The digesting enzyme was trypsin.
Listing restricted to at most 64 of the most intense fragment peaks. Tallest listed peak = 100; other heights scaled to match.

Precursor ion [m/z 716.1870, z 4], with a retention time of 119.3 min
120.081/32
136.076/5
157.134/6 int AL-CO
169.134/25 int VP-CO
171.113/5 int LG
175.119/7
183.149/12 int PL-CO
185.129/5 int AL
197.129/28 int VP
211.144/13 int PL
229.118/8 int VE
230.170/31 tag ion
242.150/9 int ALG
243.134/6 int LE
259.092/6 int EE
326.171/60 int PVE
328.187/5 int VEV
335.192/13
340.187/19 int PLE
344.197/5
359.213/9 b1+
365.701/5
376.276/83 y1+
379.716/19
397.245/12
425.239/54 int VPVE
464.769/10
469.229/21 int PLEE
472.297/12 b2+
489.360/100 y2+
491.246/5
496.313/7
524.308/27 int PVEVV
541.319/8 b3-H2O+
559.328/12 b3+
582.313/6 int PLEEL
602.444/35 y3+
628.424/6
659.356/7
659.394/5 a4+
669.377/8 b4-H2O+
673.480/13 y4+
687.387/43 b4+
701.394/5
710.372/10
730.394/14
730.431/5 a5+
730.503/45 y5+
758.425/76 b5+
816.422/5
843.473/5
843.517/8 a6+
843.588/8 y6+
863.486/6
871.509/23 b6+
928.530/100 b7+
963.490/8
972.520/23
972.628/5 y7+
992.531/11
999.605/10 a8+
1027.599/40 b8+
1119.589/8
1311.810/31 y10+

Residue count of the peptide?
Residue count: 23.

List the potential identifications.
  [TMT6plex]-ELSQALGVPVEVVPLEELGAILK[TMT6plex] [0.90]